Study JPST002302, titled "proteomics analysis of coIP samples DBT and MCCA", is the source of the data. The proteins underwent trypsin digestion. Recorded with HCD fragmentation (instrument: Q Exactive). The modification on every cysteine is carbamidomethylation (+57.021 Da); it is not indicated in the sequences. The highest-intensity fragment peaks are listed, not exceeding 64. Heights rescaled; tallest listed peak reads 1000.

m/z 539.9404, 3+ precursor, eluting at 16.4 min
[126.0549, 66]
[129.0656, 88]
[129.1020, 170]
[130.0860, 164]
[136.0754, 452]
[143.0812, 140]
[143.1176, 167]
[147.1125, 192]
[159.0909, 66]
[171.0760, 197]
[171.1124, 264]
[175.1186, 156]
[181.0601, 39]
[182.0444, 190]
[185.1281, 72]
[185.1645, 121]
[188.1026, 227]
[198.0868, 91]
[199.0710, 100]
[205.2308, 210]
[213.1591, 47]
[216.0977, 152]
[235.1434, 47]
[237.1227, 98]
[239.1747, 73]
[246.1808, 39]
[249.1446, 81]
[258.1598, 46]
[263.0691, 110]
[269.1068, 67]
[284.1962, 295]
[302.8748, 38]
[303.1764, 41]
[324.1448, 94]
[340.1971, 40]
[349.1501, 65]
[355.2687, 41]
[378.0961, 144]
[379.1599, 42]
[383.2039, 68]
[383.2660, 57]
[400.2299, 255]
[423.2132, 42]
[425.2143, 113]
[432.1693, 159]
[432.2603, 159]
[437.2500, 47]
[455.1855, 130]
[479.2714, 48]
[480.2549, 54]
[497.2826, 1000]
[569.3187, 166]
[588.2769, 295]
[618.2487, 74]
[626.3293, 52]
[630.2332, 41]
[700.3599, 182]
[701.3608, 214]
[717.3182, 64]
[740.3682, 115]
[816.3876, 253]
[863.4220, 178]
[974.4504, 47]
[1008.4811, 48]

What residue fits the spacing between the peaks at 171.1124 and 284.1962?
The gap equals 113.0838 and corresponds to leucine or isoleucine (L/I), which has a residue mass of 113.0841.

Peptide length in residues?
The peptide has 15 residues.

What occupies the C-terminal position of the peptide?
The residue is arginine (R).

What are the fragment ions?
{"136.0754": "imm(Y)", "143.1176": "a2", "171.1124": "b2", "175.1186": "y1", "249.1446": "y5^2", "284.1962": "b3", "303.1764": "y3", "349.1501": "int. YGQ", "355.2687": "a4", "383.2039": "y4-17", "383.2660": "b4", "400.2299": "y4", "480.2549": "y5-17", "497.2826": "y5", "626.3293": "y6", "740.3682": "y7", "1008.4811": "y10-64"}

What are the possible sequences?
VALVYGQM(+15.99)NEPPGAR
Confidence: 99%

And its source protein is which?
ATP synthase F(1) complex catalytic subunit beta, mitochondrial (Atp5f1b, P56480), residues 265 to 279.